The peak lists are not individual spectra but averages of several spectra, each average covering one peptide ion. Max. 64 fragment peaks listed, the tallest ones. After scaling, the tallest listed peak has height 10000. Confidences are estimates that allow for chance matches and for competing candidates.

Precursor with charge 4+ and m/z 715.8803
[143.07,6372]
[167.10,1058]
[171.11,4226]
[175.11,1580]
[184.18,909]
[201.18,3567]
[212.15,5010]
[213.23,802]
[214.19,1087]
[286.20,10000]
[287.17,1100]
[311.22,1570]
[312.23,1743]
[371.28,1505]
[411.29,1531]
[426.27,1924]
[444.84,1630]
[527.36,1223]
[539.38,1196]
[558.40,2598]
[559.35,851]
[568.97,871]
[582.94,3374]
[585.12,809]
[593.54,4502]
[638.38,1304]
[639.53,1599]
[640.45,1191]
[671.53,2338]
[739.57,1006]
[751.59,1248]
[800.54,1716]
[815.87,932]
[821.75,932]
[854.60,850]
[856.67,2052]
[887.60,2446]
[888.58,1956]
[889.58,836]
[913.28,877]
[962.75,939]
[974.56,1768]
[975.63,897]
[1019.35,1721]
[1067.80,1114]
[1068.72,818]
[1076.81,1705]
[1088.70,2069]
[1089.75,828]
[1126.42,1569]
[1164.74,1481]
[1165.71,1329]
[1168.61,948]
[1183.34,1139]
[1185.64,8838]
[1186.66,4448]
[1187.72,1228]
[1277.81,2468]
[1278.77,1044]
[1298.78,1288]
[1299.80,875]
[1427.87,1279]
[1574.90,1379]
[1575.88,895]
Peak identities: 143.07 [a(2)], 171.11 [b(2)], 175.11 [y(1)], 286.20 [b(3)], 312.23 [y(2)], 371.28 [a(4)], 411.29 [y(3)], 558.40 [y(4)], 559.35 [y(4)+i], 593.54 [y(10)^2], 671.53 [y(5)], 800.54 [y(6)], 821.75 [y(21)^3], 856.67 [y(14)^2], 887.60 [y(7)], 913.28 [y(15)^2], 962.75 [y(16)^2], 974.56 [y(8)], 975.63 [y(8)+i], 1019.35 [y(17)^2], 1067.80 [y(18)-H2O^2], 1076.81 [y(18)^2], 1088.70 [y(9)], 1089.75 [y(9)+i], 1126.42 [y(19)^2], 1168.61 [y(10)-NH3], 1183.34 [y(20)^2], 1185.64 [y(10)], 1186.66 [y(10)+i], 1298.78 [y(11)], 1299.80 [y(11)+i], 1427.87 [y(12)], 1574.90 [y(13)], 1575.88 [y(13)+i]
What it could be:
* GLDIPNVDLVIHFELPNSSEIFVHR - 0.99
Mods: none | Chemical formula: C131H202N34O38 | Share of listed intensity explained: 63% | Stretches of unproven order: G1-L2

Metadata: Sample from Zea mays. Which fragmentation method? HCD. Fragment m/z values are accurate only to about 0.5.